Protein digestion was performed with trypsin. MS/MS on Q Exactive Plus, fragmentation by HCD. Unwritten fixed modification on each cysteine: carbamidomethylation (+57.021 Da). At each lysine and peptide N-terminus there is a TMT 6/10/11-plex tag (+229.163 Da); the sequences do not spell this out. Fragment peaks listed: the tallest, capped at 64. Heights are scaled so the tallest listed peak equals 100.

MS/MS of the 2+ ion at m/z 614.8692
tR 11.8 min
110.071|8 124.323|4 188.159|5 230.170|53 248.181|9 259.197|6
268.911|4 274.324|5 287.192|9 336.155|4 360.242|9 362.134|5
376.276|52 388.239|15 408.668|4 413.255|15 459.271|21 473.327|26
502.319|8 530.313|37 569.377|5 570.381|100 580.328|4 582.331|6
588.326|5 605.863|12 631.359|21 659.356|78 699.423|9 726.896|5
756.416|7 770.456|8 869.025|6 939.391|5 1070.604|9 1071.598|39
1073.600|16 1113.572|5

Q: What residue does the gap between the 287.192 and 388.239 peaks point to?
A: Difference 101.047, in line with threonine (T) (residue mass 101.048).

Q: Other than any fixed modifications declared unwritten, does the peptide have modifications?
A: No.

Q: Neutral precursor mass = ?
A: Taking the proton mass 1.00728 off the m/z and then multiplying by 2 gives 1227.724 Da.

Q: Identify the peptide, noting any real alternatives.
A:
1. GTAAEPPK, very high

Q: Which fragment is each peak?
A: cleaved tag (230.170) | a1+ (259.197) | b1+ (287.192) | a2+ (360.242) | y1+ (376.276) | b2+ (388.239) | b3+ (459.271) | y2+ (473.327) | a4+ (502.319) | b4+ (530.313) | y3+ (570.381) | precursor-H2O++ (605.863) | a5+ (631.359) | b5+ (659.356) | y4+ (699.423) | y5+ (770.456)

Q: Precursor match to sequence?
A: Theoretical m/z 614.8687; mass error +0.8 ppm.

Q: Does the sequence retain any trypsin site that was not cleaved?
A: Count: 0.

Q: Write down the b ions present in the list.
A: b1, b2, b3, b4 and b5.